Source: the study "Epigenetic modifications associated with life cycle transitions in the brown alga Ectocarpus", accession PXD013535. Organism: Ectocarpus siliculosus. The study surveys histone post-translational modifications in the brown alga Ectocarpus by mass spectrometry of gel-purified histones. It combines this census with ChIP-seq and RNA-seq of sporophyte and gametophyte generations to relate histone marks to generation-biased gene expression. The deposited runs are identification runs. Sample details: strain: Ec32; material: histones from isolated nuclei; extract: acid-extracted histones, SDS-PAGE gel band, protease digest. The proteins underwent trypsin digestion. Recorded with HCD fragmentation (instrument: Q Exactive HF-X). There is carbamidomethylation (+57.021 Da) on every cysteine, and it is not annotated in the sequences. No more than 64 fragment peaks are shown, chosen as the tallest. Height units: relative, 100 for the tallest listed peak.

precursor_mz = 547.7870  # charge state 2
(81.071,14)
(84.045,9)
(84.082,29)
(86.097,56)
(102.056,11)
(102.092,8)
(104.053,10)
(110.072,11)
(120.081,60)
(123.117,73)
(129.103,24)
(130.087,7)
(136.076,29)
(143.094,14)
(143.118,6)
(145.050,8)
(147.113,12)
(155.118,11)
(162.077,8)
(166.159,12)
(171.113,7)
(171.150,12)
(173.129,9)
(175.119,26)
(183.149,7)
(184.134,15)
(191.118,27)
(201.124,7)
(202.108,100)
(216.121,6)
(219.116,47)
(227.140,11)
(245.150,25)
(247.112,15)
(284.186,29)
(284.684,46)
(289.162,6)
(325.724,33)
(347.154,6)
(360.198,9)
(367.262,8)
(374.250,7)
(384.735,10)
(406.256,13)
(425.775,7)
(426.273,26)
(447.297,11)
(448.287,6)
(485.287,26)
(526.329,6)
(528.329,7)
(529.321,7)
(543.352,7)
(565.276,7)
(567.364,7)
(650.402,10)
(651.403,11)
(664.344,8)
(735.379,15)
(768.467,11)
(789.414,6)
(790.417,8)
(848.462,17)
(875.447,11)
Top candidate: M(+15.99)VLAVFENR
Confidence in the match: very high, 99%
Mods: oxidation on M1
Precursor error: +0.4 ppm
Explained intensity: 27%
Bond coverage: 6 of 8
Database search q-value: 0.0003
Source protein: PDZ domain-containing protein (Esi_0032_0004, D7FX00)
Position in protein: 390-398
Organism: Ectocarpus siliculosus
Order taken from the database: M1-V2, F6-E7
Peak assignments:
mz,ion
84.045,imm. E-H2O
86.097,imm. L/I
102.056,imm. E
104.053,imm. M
120.081,imm. F
175.119,y(1)
219.116,a(2)
247.112,b(2)
289.162,y(2)
360.198,b(3)
565.276,y(4)
664.344,y(5)
735.379,y(6)
848.462,y(7)